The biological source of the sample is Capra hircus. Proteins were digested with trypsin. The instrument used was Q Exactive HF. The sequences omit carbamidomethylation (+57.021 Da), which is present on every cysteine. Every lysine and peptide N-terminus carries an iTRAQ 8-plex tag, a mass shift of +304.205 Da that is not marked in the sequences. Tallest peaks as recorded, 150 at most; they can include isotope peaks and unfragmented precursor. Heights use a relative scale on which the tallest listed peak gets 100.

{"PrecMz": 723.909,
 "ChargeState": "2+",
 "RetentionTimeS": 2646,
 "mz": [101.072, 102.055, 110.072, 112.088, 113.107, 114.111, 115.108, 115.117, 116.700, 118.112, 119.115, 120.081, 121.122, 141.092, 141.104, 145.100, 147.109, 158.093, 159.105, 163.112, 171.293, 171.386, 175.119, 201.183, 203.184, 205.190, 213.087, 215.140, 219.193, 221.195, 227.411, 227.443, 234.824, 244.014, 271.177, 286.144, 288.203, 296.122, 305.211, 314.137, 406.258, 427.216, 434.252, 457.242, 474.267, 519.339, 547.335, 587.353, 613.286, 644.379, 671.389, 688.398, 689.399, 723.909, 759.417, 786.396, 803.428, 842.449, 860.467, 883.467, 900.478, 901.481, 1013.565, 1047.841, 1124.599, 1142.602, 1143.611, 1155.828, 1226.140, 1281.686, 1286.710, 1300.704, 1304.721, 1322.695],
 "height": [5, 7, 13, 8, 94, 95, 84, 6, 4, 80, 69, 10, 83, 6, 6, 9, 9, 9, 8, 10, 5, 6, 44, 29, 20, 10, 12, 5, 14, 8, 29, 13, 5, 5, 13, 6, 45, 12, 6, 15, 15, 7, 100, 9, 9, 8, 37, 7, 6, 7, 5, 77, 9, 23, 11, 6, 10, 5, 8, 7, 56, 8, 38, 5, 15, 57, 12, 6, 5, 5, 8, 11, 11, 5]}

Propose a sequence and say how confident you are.
ELPDTLGELR
How sure: very high, 99%

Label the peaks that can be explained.
y1	175.12
y2	288.20
y4	474.27
y5	587.35
y6	688.40
y7	803.43
y8	900.48
y9	1013.57
b1	434.25
b2	547.34
b4	759.42
b5	860.47
y1-17	158.09
y2-17	271.18
y4-17	457.24
y7-17	786.40
b5-18	842.45
a1	406.26
a2	519.34
prec^2	723.91
int. PD	213.09
int. TL	215.14
int. PDT-18	296.12
int. PDT	314.14
int. LPDT	427.22
int. PDTLGE	613.29
imm. E	102.06
imm. R-17	112.09
intact tag	305.21
tag reporter	113.11
tag reporter	114.11
tag reporter	115.11
tag reporter	115.12
tag reporter	118.11
tag reporter	119.12
tag reporter	121.12
y6 M+1	689.40
y8 M+1	901.48

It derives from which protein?
Leucine rich repeat and sterile alpha motif containing 1 (LRSAM1, A0A452EAE3), residues 141 to 150; the same sequence is also encoded elsewhere (other genes: 3).